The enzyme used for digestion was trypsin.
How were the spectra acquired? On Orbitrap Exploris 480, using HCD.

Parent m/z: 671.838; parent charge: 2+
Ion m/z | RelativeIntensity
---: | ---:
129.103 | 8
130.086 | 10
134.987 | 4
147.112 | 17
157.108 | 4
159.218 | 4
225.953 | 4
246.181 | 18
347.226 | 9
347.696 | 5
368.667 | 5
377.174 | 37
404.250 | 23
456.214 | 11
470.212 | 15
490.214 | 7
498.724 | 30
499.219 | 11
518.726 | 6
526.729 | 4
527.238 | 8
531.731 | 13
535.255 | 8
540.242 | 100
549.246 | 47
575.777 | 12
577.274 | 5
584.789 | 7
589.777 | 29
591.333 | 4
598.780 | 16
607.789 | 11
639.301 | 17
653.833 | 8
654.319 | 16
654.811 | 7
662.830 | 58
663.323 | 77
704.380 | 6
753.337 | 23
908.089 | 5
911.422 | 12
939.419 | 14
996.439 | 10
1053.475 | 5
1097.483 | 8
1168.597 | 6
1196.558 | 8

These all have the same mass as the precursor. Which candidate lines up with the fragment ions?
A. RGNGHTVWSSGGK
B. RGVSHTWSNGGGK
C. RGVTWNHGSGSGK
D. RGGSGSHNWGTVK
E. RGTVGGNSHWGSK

Choose D, RGGSGSHNWGTVK. Counting the matched b and y ions gives 3 for A, 3 for B, 3 for C, 16 for D and 3 for E.

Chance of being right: 99%
Fragment assignments:
y1-H2O 129.103
y1-NH3 130.086
y1 147.112
y2 246.181
y3 347.226
b8++ 377.174
y4 404.250
b9++ 470.212
b10-NH3++ 490.214
b10++ 498.724
b11-H2O++ 540.242
b11++ 549.246
b12-H2O++ 589.777
b12++ 598.780
b7 639.301
precursor-H2O++ 662.830
precursor-NH3++ 663.323
y6 704.380
b8 753.337
a9 911.422
b9 939.419
b10 996.439
b11 1097.483
b12 1196.558